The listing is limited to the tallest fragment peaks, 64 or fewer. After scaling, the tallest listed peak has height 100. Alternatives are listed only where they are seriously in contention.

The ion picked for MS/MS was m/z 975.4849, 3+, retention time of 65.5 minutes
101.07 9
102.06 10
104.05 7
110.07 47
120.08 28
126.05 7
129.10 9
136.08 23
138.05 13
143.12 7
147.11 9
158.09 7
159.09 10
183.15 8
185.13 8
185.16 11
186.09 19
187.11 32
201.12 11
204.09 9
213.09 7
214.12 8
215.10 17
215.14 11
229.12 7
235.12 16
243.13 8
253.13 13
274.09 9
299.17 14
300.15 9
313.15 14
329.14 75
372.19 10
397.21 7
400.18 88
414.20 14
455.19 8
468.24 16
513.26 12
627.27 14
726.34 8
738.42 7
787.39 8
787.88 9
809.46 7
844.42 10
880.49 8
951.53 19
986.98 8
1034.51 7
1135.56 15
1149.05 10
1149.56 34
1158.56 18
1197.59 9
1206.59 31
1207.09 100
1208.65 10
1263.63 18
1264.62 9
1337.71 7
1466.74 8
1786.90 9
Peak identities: 101.07 immonium Q; 102.06 immonium E; 110.07 immonium H; 120.08 immonium F; 158.09 internal NA-28; 159.09 immonium W; 185.13 internal AL; 186.09 internal NA; 187.11 a2; 201.12 internal LS; 214.12 internal VN; 215.10 b2; 215.14 internal TL; 235.12 y2-18; 243.13 internal EL; 253.13 y2; 299.17 internal NAL; 300.15 internal DAL; 329.14 b3; 372.19 a4; 400.18 b4; 455.19 y4; 513.26 b5; 627.27 y6; 726.34 y7; 1034.51 b18-18(2+); 1149.05 y20-18(2+); 1197.59 y21-18(2+); 1206.59 y21(2+)
First choice: DVNALPETLSDALRQWFELVTASDHP - probable, 90%
Modified residues: none
Chemical formula: C130H198N34O43
Monoisotopic mass: 2923.4352 Da
Mass error: -0.8 ppm
Bond coverage: 8 of 25
Order taken from the database: D1-V2, P6-L19, T21-A22, S23-D24, H25-P26

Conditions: Organism of origin: Homo sapiens. Sample conditions: strain: HEK293; material: cells; extract: total proteome; method: SILAC labelling; fraction: 06. Dissociation method: HCD.